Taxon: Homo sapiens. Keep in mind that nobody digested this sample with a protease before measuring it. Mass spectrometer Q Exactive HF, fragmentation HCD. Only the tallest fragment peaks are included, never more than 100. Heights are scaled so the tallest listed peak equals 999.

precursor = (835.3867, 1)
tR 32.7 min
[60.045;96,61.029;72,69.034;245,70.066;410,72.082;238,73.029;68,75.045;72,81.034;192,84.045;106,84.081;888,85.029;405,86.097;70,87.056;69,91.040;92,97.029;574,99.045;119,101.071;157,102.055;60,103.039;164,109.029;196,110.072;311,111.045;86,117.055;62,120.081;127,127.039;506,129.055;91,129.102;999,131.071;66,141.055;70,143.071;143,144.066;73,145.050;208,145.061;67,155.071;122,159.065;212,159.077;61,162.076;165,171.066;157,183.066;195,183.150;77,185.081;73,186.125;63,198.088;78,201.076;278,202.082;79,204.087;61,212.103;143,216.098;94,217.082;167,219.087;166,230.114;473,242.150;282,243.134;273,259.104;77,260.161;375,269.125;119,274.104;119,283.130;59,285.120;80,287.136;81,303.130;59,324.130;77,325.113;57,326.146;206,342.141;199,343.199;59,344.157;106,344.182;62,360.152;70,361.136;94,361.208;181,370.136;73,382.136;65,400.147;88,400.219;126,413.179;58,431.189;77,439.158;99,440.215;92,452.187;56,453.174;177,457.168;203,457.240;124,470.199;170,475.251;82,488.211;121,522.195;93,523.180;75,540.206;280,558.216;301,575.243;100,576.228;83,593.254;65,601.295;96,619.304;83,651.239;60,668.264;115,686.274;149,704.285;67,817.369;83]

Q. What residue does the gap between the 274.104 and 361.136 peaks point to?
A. The gap is 87.032, which matches serine (S), residue mass 87.032.

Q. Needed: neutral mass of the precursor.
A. 834.379 Da. Working: subtract the proton mass 1.00728 from the m/z, then multiply by 1.

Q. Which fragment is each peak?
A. y2 +QL (260.161); y3 +T (361.208); y5 +GG (475.251); y7 +GS (619.304); b2 +SE (217.082); b3 +G (274.104); b4 +S (361.136); b7 +GGT (576.228); b8 +Q (704.285); y2-H2O (242.150); y3-H2O (343.199); y4-H2O (400.219); y5-H2O (457.240); y7-H2O (601.295); b5-H2O (400.147); b6-H2O (457.168); b7-H2O (558.216); b8-H2O (686.274); a1 (60.045); prec-H2O (817.369); imm. E-H2O (84.045); imm. L/I (86.097); imm. Q (101.071); imm. E (102.055)

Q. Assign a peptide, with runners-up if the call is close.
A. SEGSGGTQL
Conf.: 99%
Also possible: none close

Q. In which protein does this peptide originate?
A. PACRG-like protein (PACRGL, Q8N7B6), residues 4 to 12.

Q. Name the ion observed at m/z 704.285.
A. mz=704.285; ion=b8; description=the first 8 residues (SEGSGGTQ), charge 1+

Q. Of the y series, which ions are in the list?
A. y2, y3, y5 and y7.

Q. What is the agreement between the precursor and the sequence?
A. The theoretical m/z is 835.3792, which gives an error of +9.0 ppm.